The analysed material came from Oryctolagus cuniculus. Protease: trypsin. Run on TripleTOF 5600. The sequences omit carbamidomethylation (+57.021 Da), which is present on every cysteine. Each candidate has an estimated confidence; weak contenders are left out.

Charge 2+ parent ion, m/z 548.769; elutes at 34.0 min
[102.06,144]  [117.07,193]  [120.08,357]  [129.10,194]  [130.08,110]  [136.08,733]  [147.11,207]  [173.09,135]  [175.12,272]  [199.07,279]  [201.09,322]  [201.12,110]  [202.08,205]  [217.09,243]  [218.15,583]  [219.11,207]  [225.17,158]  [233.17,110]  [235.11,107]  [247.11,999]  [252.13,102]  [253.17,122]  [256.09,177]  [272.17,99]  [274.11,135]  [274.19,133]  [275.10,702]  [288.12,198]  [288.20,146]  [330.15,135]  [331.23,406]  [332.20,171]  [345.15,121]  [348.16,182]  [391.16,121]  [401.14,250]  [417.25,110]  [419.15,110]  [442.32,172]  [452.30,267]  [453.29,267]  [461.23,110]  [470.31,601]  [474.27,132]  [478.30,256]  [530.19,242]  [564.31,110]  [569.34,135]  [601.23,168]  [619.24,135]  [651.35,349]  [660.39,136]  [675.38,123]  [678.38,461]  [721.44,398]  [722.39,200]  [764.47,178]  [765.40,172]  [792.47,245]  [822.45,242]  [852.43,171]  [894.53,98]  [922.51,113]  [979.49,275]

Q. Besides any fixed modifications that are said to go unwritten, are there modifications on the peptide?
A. Yes. Reportable: cyclisation to pyroglutamate on the N-terminus.

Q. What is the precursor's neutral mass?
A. First m/z − 1.00728, then × 2: 1095.523 Da.

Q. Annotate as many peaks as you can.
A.
102.06  Imm-E
120.08  Imm-F
129.10  y1-H2O
130.08  y1-NH3
136.08  Imm-Y
147.11  y1
173.09  internal EA-CO
201.09  internal EA
201.12  y2-NH3
218.15  y2
219.11  internal AF
247.11  a2
275.10  b2
331.23  y3
332.20  internal AFL
348.16  internal EAF
391.16  a4
401.14  b4-H2O
419.15  b4
478.30  y4
530.19  b5-H2O
601.23  b6-H2O
619.24  b6
678.38  y6
765.40  y7
822.45  y8

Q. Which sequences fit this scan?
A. [-17.0265]-QYGSEAFLAK
Confidence in the match: 99%